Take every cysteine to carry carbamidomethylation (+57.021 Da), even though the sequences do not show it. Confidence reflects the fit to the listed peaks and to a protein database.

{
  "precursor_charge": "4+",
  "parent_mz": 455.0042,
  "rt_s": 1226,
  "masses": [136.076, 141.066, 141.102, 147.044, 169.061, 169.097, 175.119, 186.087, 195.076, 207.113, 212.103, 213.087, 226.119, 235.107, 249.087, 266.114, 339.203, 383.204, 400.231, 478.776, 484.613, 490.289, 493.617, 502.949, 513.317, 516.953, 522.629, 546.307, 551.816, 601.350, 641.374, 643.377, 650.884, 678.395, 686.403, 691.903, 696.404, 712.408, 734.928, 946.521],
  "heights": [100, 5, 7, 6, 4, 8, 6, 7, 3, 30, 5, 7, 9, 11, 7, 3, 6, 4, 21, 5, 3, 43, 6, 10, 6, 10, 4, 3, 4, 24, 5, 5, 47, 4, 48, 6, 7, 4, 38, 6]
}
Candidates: {"YANPAVVRPHAQIPQR": "99%"}
Modified residues: none
Error: +1.1 ppm
Intensity explained: 82%
Organism: Homo sapiens
Order not fixed by the main ion series: Y1-A2, P9-H10, P14-Q15
Peak identities:
imm(Y) 136.076
int(PA-CO) 141.102
int(PA) 169.097
y1 175.119
int(AN) 186.087
a2 207.113
int(NP) 212.103
int(PQ) 226.119
b2 235.107
int(QIP) 339.203
y3-NH3 383.204
y3 400.231
y13(3+) 490.289
y4 513.317
y9(2+) 551.816
y10(2+) 601.350
y5 641.374
y11(2+) 650.884
y12(2+) 686.403
y6 712.408
y13(2+) 734.928
y8 946.521

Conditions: Sample organism: Homo sapiens. The study asks whether peptides from dietary cow's milk proteins pass into human breast milk. Breast milk from mothers drinking a cup of bovine milk daily was compared, in blinded assays, with milk from mothers on a strict dairy-free diet, using LC-MS/MS peptide identification alongside Western blot and ELISA. Experimental condition: material: breast milk. Which fragmentation method? HCD.